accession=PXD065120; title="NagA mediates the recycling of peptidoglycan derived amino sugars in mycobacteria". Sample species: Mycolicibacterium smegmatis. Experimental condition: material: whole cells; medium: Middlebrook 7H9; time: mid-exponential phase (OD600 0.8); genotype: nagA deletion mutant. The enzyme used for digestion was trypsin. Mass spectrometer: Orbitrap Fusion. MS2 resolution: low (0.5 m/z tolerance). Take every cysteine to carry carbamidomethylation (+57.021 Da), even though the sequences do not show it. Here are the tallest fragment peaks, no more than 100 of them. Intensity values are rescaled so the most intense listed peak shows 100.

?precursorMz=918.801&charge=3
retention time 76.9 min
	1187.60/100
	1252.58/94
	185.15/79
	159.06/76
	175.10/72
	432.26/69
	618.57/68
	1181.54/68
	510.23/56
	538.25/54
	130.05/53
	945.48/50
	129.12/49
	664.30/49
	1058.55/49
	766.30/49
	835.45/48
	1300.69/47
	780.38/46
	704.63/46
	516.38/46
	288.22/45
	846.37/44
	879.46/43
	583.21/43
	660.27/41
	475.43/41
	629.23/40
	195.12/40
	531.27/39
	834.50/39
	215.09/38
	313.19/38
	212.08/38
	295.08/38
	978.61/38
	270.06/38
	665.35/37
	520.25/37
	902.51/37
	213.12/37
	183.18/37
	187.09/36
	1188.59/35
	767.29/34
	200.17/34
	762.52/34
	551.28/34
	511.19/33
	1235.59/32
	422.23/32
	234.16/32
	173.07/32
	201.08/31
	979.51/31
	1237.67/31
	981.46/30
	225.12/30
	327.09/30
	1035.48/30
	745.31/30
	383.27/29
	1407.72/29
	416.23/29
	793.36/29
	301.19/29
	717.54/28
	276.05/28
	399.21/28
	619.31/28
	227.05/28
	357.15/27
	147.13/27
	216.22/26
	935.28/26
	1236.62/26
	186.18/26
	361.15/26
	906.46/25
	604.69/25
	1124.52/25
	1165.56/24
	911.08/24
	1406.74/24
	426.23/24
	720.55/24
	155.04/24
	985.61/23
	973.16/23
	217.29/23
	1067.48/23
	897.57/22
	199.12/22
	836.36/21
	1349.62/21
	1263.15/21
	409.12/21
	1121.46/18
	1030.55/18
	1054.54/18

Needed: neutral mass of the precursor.
2753.381 Da = 3 × (m/z − 1.00728).

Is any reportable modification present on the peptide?
No, nothing to report.

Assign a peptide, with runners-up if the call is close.
TDAGFHHIVWALPGGTLFGIHQHDK
Confidence: firm
Next best: -

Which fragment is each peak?
y11 1252.58 | immonium W 159.06 | y1-H2O 129.12 | y5 664.30 | b7 766.30 | b15^2+ 780.38 | b3 288.22 | b8 879.46 | b6 629.23 | y15^3+ 531.27 | y7 834.50 | b9 978.61 | b3-H2O 270.06 | b11 1235.59 | y8 981.46 | b4-H2O 327.09 | y3 399.21 | y1 147.13 | b11 iso1 1236.62 | y13 1406.74 | b2-H2O 199.12 | y19-H2O^2+ 1054.54

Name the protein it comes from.
Glyoxalase/bleomycin resistance protein/dioxygenase (MSMEG_4313, A0R0A1), residues 45 to 69 (shared; other genes: 1).